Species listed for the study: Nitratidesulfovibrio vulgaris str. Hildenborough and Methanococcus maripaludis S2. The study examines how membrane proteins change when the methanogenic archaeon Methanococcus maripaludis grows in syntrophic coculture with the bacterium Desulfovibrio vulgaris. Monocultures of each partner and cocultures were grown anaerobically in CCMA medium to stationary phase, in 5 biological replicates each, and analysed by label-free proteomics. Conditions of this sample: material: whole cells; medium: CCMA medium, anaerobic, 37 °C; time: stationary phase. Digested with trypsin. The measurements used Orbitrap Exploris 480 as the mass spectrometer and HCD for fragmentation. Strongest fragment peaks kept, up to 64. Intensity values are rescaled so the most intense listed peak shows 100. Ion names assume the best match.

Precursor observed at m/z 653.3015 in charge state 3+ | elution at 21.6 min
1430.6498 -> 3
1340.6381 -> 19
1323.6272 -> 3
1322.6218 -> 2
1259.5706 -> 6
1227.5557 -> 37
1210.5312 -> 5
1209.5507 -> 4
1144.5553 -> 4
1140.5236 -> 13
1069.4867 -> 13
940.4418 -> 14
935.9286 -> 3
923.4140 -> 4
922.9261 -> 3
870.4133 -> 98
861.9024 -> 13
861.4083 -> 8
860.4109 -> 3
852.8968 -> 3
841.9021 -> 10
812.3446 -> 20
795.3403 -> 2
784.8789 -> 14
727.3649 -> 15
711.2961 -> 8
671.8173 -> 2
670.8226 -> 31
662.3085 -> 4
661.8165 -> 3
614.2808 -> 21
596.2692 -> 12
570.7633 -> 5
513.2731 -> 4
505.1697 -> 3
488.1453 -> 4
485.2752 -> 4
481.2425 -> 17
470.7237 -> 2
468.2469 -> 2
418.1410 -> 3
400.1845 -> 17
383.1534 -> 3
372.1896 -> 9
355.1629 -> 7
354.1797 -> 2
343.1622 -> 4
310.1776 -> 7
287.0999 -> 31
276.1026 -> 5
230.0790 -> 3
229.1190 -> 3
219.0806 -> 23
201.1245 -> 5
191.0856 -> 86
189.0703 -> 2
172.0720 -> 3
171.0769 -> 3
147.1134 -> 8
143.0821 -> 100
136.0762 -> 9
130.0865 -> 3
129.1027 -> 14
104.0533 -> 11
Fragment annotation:
ion	m/z
imm. M	104.0533
y(1)-18	129.1027
y(1)-17	130.0865
imm. Y	136.0762
y(1)	147.1134
internal GN	172.0720
internal MG	189.0703
a(2)	191.0856
internal LS	201.1245
b(2)	219.0806
internal DI	229.1190
internal ND	230.0790
b(3)	276.1026
internal GND	287.0999
y(2)	310.1776
internal NDI	343.1622
internal GNDI	400.1845
internal MGND	418.1410
y(8)(2+)	470.7237
y(4)	481.2425
b(5)-17	488.1453
b(5)	505.1697
y(10)(2+)	570.7633
y(5)	596.2692
y(11)(2+)	614.2808
y(12)-18(2+)	661.8165
y(12)-17(2+)	662.3085
y(12)(2+)	670.8226
y(6)	711.2961
y(13)(2+)	727.3649
y(14)(2+)	784.8789
y(7)	812.3446
y(15)(2+)	841.9021
y(16)-18(2+)	861.4083
y(16)-17(2+)	861.9024
y(16)(2+)	870.4133
y(8)-17	923.4140
y(17)(2+)	935.9286
y(8)	940.4418
y(9)	1069.4867
y(10)	1140.5236
y(11)-18	1209.5507
y(11)-17	1210.5312
y(11)	1227.5557
y(12)-18	1322.6218
y(12)-18+i	1323.6272
y(12)	1340.6381
Likeliest peptide: SMGNDILSAEKTDDGNYK
ID confidence: 99%
Alternatives: none
PTMs: none
Elemental formula: C80H128N22O33S
Mass error: +4.7 ppm
Matched intensity: 80%
Protein: UPF0033 domain-containing protein (MMP1634, Q6LWS2)
Residues: 133-150
Precursor neutral mass: 1956.883 Da